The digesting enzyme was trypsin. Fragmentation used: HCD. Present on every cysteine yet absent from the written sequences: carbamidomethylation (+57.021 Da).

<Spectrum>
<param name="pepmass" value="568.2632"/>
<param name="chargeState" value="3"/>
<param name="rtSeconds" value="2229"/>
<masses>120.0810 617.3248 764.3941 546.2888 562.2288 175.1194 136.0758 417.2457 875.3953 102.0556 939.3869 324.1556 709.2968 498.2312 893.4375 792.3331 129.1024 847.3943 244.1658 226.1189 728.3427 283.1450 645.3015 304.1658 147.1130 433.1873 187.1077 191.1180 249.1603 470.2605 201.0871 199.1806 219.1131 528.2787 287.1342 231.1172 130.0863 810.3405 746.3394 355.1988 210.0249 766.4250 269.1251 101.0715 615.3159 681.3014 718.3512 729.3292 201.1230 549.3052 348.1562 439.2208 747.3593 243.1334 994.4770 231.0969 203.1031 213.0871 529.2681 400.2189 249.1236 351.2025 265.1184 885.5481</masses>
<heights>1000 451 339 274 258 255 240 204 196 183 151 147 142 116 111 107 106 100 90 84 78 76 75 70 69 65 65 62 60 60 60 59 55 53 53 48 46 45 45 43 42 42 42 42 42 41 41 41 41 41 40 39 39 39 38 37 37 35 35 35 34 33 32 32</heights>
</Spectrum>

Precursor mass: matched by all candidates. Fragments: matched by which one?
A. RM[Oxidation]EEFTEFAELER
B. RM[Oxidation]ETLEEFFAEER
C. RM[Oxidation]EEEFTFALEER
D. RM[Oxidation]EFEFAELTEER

Option A, RM[Oxidation]EEFTEFAELER.

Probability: 99%
Explained peaks: 102.0556 is Imm-E, 120.0810 is Imm-F, 175.1194 is y(1)+, 191.1180 is internal-FA-CO, 201.0871 is internal-AE, 203.1031 is internal-TE-CO, 213.0871 is internal-TE-H2O, 219.1131 is internal-FA, 231.0969 is internal-TE, 243.1334 is internal-EL, 249.1236 is internal-FT, 287.1342 is y(2)-NH3+, 348.1562 is internal-EFA, 400.2189 is y(3)-NH3+, 417.2457 is y(3)+, 433.1873 is b(3)+, 498.2312 is b(4)-CH4SO+, 528.2787 is y(4)-H2O+, 546.2888 is y(4)+, 562.2288 is b(4)+, 617.3248 is y(5)+, 645.3015 is b(5)-CH4SO+, 681.3014 is a(5)+, 709.2968 is b(5)+, 764.3941 is y(6)+, 792.3331 is b(6)-H2O+, 810.3405 is b(6)+, 875.3953 is b(7)-CH4SO+, 893.4375 is y(7)+, 939.3869 is b(7)+, 994.4770 is y(8)+